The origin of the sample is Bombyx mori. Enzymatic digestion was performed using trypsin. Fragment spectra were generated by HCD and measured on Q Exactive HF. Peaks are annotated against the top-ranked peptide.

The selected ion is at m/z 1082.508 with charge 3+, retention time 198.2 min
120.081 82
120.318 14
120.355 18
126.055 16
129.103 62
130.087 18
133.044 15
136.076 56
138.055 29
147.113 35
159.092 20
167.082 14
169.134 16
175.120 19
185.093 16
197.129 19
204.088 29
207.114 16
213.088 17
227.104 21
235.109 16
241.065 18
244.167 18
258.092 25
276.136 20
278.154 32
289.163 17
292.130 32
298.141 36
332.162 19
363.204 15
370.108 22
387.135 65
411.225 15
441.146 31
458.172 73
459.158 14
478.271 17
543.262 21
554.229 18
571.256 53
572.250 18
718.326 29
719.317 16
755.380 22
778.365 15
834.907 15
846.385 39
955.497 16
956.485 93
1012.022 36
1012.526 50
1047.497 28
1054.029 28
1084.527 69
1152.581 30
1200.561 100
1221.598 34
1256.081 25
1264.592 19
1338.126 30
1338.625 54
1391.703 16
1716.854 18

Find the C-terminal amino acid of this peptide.
The residue is lysine (K).

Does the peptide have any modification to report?
Yes, the peptide is modified: carbamidomethylation on C1 and carbamidomethylation on C16.

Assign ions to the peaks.
147.113  y1 +K
278.154  y2 +M
478.271  y4 +SI
755.380  y6 +YN
955.497  y8 +TV
1221.598  y10 +HE
1391.703  y12 +GI
1200.561  y21++
1264.592  y22++ +Q
1338.126  y23++ +F
258.092  b2 +C[Carbamidomethyl]P
387.135  b3 +E
458.172  b4 +A
571.256  b5 +L
718.326  b6 +F
846.385  b7 +Q
129.103  y1-H2O
130.087  y1-NH3
1256.081  y22-NH3++
133.044  a1
543.262  a5
167.082  int. PS-H2O
185.093  int. PS
207.114  int. SF-CO
227.104  int. PE
235.109  int. SF
276.136  int. FQ
298.141  int. PEA
332.162  int. PSF
411.225  int. PEAL
120.081  immonium F
136.076  immonium Y
1338.625  y23++ M+1

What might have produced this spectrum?
C[Carbamidomethyl]PEALFQPSFLGMESC[Carbamidomethyl]GIHETVYNSIMK, probability 99%